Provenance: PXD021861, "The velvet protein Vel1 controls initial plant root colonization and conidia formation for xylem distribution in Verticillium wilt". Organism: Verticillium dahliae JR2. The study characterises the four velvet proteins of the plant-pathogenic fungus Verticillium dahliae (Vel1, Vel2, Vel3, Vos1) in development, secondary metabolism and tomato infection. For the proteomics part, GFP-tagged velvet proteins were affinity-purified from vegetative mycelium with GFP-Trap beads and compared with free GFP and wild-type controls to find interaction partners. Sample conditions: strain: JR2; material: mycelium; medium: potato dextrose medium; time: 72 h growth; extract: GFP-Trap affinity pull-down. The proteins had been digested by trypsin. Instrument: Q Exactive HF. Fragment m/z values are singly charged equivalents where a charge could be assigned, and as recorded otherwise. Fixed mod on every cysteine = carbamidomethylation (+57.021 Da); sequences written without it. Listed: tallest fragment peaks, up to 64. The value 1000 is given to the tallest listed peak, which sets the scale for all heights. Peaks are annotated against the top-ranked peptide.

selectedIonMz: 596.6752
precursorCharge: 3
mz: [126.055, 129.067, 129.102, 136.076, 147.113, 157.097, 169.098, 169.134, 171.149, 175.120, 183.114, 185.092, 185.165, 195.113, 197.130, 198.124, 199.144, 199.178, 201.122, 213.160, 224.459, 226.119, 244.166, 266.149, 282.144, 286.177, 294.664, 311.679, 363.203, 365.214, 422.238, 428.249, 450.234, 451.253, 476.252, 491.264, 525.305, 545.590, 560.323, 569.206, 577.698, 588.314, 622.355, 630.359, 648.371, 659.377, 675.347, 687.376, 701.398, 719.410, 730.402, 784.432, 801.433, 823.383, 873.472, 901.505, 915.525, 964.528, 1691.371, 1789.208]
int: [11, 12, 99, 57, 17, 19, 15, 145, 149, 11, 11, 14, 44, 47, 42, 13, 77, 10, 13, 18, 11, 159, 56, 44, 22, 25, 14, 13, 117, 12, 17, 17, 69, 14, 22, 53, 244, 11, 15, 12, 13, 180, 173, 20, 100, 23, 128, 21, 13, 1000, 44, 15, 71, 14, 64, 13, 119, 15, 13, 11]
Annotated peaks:
719.410: y7
525.305: y5
588.314: internal-PPPAPQ
622.355: y6
226.119: internal-PQ
171.149: a2
169.134: internal-PV-CO
915.525: y9
363.203: internal-PPPA
648.371: b7
129.102: y1-H2O
199.144: b2
873.472: b9
244.166: y2
491.264: internal-PPAPQ
195.113: internal-PP
266.149: internal-PPA
197.130: internal-PV
286.177: b3
282.144: internal-SPP
476.252: internal-PPPPS
630.359: b7-H2O
157.097: y3-H2O++
428.249: y4
422.238: internal-PQPV
147.113: y1
169.098: internal-PA
185.092: internal-SP
701.398: y7-H2O
198.124: internal-PQ-CO
311.679: y6++
365.214: b4-H2O
Putative peptide: VVSPPPAPQPVPPPPSPK 99%
Modifications: none; Calculated mass: 1786.9982 Da; Mass error: +3.1 ppm; Bond coverage: 10 of 17; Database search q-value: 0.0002; Species: Verticillium dahliae; Order not fixed by the main ion series: P4-A7, P8-Q9, P10-V11, P15-S16